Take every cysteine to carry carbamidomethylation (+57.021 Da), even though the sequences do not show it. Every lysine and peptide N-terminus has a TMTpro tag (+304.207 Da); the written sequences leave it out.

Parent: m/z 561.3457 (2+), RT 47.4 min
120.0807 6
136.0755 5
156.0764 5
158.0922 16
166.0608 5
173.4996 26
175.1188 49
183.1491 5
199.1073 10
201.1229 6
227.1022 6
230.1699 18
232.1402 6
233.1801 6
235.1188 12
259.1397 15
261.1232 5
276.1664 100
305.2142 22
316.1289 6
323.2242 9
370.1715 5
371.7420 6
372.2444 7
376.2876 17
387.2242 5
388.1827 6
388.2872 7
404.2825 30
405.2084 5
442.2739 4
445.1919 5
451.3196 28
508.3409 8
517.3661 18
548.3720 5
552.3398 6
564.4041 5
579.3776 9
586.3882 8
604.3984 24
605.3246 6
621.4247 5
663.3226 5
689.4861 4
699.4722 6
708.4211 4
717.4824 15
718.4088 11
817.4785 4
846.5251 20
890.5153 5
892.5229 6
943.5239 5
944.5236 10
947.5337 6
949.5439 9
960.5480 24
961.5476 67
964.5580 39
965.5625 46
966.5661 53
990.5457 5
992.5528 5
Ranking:
* VLSLETR: 0.50
* VLSIETR: 0.50
Observed mass: 1120.677 Da
Annotation (best match):
| m/z | ion |
|---|---|
| 158.0922 | y1-NH3 |
| 175.1188 | y1 |
| 259.1397 | y2-NH3 |
| 276.1664 | y2 |
| 305.2142 | tag ion |
| 376.2876 | a1 |
| 388.1827 | y3-NH3 |
| 404.2825 | b1 |
| 405.2084 | y3 |
| 517.3661 | b2 |
| 552.3398 | prec-H2O 2+ |
| 586.3882 | b3-H2O |
| 604.3984 | b3 |
| 605.3246 | y5 |
| 689.4861 | a4 |
| 699.4722 | b4-H2O |
| 717.4824 | b4 |
| 718.4088 | y6 |
| 846.5251 | b5 |

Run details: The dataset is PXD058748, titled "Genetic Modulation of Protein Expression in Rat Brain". This one is from Rattus norvegicus. Protein digestion was performed with trypsin. Which instrument and fragmentation? Orbitrap Fusion and HCD.